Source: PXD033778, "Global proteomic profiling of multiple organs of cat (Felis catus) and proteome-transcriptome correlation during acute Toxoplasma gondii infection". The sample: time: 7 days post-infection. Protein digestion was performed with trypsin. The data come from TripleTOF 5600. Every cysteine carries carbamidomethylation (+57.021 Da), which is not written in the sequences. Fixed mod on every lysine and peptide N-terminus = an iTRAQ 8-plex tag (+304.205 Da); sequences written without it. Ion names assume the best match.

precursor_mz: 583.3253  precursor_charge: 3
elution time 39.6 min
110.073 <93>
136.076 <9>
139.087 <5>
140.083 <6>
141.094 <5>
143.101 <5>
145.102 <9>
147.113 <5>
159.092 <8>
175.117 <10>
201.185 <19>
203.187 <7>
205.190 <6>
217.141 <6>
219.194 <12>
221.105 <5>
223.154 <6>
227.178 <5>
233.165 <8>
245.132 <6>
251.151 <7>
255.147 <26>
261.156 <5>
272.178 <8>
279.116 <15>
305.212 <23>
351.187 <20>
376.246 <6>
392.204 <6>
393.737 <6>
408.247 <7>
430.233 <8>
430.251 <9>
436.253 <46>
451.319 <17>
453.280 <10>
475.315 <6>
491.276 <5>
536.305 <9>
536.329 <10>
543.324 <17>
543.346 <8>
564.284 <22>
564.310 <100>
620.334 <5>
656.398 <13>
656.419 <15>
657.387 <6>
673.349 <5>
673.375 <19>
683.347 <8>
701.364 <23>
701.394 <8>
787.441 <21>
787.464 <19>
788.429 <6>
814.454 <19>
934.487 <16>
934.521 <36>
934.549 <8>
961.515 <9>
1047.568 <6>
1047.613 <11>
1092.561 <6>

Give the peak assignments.
175.117,y1+ +R
430.233,y4+ +ASP
543.324,y5+ +L
656.419,y6+ +I
787.441,y7+ +M
934.521,y8+ +F
1047.613,y9+ +L
436.253,b1+ +M
564.310,b2+ +Q
701.364,b3+ +H
351.187,b3++
814.454,b4+ +L
961.515,b5+ +F
1092.561,b6+ +M
255.147,y2-NH3+
683.347,b3-H2O+
673.375,a3+
223.154,internal HL-CO
245.132,internal MI
251.151,internal HL
279.116,internal FM
110.073,immonium H
305.212,tag ion

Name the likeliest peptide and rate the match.
MQHLFMILASPR
Conf.: 99%
Alternatives: -

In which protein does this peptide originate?
CDK5 regulatory subunit associated protein 3 (CDK5RAP3, A0ABI8AJ81), residues 415 to 426.

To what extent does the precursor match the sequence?
With a calculated m/z of 583.3266, the error comes to -2.2 ppm.

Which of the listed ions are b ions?
b1, b2, b3, b4, b5 and b6.

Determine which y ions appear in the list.
y1, y4, y5, y6, y7, y8 and y9.